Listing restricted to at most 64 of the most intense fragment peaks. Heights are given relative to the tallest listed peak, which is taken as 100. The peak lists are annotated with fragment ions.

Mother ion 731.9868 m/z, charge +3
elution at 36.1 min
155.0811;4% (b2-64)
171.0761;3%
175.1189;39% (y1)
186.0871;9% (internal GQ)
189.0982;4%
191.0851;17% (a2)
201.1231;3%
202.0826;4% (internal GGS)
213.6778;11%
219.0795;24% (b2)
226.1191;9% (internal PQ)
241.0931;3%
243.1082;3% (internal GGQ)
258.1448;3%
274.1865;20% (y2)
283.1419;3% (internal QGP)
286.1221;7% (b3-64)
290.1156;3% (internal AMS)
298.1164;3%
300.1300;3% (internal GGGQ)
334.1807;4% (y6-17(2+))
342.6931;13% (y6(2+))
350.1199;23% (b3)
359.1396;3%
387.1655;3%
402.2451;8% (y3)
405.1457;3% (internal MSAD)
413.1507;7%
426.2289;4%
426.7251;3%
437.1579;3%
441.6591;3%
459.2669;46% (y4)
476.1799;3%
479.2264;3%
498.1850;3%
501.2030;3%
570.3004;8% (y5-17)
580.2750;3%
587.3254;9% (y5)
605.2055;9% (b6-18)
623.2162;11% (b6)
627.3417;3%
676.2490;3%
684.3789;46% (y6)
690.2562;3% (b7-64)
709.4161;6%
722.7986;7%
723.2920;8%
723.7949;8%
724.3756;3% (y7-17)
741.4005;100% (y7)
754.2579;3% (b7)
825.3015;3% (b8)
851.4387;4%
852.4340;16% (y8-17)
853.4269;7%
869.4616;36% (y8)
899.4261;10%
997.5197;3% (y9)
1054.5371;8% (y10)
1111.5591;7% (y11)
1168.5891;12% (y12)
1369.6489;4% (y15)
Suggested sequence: M[+15.9949]AMSADMAGGSGGGQQGPQGQVR - probable
Mods: oxidation on M1 | Monoisotopic mass: 2192.9361 Da | Mass error: +1.1 ppm | Cleavages seen: 17 of 22 | Precursor neutral mass: 2192.939 Da | Residues the ladder does not order: M1-A2, S4-D6, G9-S11

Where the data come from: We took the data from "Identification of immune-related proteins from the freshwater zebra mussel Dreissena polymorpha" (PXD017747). Biological source: Dreissena polymorpha. The study looks for immune proteins of the zebra mussel Dreissena polymorpha by exposing pooled hemolymph ex vivo for 4 h to the protozoan Cryptosporidium parvum or to RNA poly I:C (a virus mimic), against unexposed controls. Hemocytes and plasma were analysed separately by label-free shotgun proteomics, with five replicates per condition and compartment. Digestion protease: trypsin. The peptides were measured on Q Exactive HF.